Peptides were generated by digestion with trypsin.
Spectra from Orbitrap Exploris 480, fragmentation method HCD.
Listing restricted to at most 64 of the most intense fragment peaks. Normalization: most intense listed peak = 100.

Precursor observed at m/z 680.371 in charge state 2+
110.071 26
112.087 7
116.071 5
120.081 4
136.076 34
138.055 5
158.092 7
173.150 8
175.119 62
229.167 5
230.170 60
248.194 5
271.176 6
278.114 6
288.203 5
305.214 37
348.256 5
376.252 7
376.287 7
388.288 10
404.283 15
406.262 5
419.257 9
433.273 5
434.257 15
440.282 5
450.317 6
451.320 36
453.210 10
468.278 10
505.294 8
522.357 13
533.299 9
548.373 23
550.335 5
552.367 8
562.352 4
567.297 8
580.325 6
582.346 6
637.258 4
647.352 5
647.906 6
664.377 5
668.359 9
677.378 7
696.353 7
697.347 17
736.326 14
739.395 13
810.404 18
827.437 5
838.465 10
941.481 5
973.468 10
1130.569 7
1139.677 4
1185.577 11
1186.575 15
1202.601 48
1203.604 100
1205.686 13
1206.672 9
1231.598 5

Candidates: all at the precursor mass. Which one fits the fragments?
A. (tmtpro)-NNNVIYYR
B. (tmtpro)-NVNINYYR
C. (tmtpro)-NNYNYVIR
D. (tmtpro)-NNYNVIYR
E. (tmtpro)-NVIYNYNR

C

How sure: confident
Identified fragments: 112.09 -> Imm-R-NH3; 136.08 -> Imm-Y; 158.09 -> y1-NH3; 175.12 -> y1; 271.18 -> y2-NH3; 288.20 -> y2; 305.21 -> tag ion; 419.26 -> b1; 533.30 -> b2; 550.34 -> y4; 647.35 -> y5-NH3; 664.38 -> y5; 668.36 -> a3; 696.35 -> b3; 810.40 -> b4; 827.44 -> y6; 941.48 -> y7; 973.47 -> b5